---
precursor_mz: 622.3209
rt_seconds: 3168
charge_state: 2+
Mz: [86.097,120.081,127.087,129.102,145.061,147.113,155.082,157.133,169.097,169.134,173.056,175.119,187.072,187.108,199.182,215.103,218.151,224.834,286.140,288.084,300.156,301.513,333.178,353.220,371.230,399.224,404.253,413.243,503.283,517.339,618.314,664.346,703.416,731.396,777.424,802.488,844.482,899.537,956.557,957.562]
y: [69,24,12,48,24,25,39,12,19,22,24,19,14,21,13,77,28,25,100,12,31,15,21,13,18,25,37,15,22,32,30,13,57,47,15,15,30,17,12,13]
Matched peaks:
147.113,y1
404.253,y4
517.339,y5
703.416,y6
802.488,y7
899.537,y8
956.557,y9
173.056,b2
288.084,b3
129.102,y1-H2O
145.061,a2
371.230,internal LGSL
86.097,imm(L/I)
Rank 1: DGDGPVWLGSLK
Conf.: confident
Modifications: none | Molecular formula: C56H86N14O18 | Calculated mass: 1242.6245 Da | Precursor mass error: +2.2 ppm | Backbone bonds with an ion: 8 of 11 | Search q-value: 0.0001 | Precursor neutral mass: 1242.627 Da | Residues whose order the peaks leave open: D1-G2, G9-L11
Apparently also in the isolation window: VDALILDAVDAK (2+, m/z 621.85): b2 215.103, y2 218.151, b3 286.140, y3 333.178, b4 399.224, y5 503.283, y6 618.314, y7 731.396, y8 844.482, y9 957.562

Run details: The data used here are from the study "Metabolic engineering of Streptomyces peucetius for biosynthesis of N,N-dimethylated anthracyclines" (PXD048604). Material from Streptomyces peucetius subsp. caesius was analysed. The peptides result from digestion with trypsin. Precursors were fragmented using HCD; instrument: Q Exactive HF.